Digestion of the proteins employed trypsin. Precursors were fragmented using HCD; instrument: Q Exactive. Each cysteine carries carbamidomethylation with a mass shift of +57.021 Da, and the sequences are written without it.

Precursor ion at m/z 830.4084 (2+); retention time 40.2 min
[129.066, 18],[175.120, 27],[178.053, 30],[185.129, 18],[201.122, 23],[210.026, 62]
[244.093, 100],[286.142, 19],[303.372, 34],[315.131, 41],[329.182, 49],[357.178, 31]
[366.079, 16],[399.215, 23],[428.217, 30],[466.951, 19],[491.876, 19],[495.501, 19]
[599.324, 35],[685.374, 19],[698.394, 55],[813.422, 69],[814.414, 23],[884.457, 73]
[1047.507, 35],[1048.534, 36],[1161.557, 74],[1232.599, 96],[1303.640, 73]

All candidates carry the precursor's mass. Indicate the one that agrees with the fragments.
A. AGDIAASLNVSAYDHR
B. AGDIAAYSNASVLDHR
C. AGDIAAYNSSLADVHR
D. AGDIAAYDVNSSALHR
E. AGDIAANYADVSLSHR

Select E (AGDIAANYADVSLSHR). The b and y ion matches total 9 for A, 8 for B, 9 for C, 8 for D and 14 for E.

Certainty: confident, 99%
Assignments:
129.066	b2
175.120	y1
185.129	IA internal
201.122	SL internal
244.093	b3
286.142	GDI internal
329.182	a4
357.178	b4
399.215	y3
428.217	b5
599.324	y5
698.394	y6
813.422	y7
884.457	y8
1047.507	y9
1161.557	y10
1232.599	y11
1303.640	y12